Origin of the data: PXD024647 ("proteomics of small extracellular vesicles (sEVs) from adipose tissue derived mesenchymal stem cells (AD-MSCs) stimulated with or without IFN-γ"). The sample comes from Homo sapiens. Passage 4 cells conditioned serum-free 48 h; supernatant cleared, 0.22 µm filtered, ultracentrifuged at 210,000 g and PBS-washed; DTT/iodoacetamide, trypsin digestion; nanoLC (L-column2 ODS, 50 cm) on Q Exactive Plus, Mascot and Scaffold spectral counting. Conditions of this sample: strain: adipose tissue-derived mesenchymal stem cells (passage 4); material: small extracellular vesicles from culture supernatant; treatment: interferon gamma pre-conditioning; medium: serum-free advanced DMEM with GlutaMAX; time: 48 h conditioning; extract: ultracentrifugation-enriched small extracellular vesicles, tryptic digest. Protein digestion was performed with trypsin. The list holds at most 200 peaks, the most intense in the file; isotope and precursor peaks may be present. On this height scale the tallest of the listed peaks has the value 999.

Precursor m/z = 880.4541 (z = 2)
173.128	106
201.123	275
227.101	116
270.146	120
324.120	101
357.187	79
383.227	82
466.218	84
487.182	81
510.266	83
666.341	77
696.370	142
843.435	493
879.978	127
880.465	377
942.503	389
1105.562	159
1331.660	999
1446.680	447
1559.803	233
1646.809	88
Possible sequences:
1. ISLS(+27.99)PEYVFSVSTFR, highly likely, 90%
Precursor mass error: +6.1 ppm
Explained intensity: 72%
Protein match: Collagen alpha-3(VI) chain (COL6A3, P12111)
Organism: Homo sapiens
Neutral mass: 1758.894 Da
Explained peaks:
mz,ion
173.128,a2
201.123,b2
227.101,internal PE
510.266,y4
666.341,y11^2+
696.370,y6
843.435,y7
942.503,y8
1105.562,y9
1331.660,y11
1446.680,y12
1646.809,y14